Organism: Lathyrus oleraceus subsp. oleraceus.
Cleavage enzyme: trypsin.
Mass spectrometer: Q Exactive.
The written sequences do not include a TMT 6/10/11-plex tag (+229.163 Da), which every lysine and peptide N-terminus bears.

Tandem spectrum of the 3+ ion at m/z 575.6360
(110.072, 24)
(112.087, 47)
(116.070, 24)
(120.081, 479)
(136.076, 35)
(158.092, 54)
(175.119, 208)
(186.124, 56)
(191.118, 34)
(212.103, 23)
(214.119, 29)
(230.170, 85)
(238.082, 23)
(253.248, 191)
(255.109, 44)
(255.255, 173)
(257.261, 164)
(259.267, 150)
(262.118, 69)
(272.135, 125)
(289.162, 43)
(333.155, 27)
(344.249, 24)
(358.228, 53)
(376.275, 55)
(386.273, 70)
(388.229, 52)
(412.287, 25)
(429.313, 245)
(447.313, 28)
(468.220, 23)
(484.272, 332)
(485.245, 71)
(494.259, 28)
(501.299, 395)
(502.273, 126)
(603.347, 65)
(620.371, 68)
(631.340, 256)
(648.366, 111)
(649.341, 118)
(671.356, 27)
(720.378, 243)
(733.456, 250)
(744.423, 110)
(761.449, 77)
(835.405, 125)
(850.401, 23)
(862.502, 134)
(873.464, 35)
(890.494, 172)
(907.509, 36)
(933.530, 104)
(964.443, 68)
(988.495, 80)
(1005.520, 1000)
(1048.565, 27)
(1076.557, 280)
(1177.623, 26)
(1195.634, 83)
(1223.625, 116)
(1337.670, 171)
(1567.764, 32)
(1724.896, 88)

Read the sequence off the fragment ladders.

Charge 3+ and m/z 575.6360 put the neutral mass of the precursor at 1723.886 Da.

y series, read from the C-terminus, beginning at water plus a proton (19.018):
y1 175.119: +156.101 = R
y2 289.162: +114.043 = N
y3 388.229: +99.067 = V
y4 502.273: +114.044 = N
y5 649.341: +147.068 = F
y6 720.378: +71.037 = A
y7 835.405: +115.027 = D
y8 964.443: +129.038 = E
Step from the final y ion to the whole peptide (MH+): 760.45 = an unresolved gap

Starting from a proton (1.007), the b series reads from the N-terminus:
b1 386.273: +385.266 = R with the terminal +229.16
b2 501.299: +115.026 = D
b3 648.366: +147.067 = F
b4 761.449: +113.083 = L/I
b5 890.494: +129.045 = E
b6 1005.520: +115.026 = D
b7 1076.557: +71.037 = A
b8 1223.625: +147.068 = F
b9 1337.670: +114.045 = N
Gap from the last b ion to MH+ - H2O: 369.21 = an unresolved gap

The matched peptide reads RDFLEDAFNVNR and has a calculated mass of 1723.884 Da. The masses do not tell L from I, so that choice is not read from the ladders.

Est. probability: 99%
Assigned peaks:
ion	m/z
immonium R-NH3	112.09
immonium F	120.08
y(1)-NH3	158.09
y(1)	175.12
int NV-CO	186.12
int NV	214.12
intact tag	230.17
int FN	262.12
y(2)-NH3	272.14
y(2)	289.16
int AFN	333.16
b(1)	386.27
y(3)	388.23
b(2)-NH3	484.27
y(4)-NH3	485.25
b(6)-H2O^2	494.26
b(2)	501.30
y(4)	502.27
a(3)	620.37
b(3)-NH3	631.34
b(3)	648.37
y(5)	649.34
y(6)	720.38
a(4)	733.46
b(4)-NH3	744.42
b(4)	761.45
y(7)	835.41
a(5)	862.50
b(5)-NH3	873.46
b(5)	890.49
y(8)	964.44
b(6)-NH3	988.50
b(6)	1005.52
a(7)	1048.57
b(7)	1076.56
a(8)	1195.63
b(8)	1223.63
b(9)	1337.67
prec	1724.90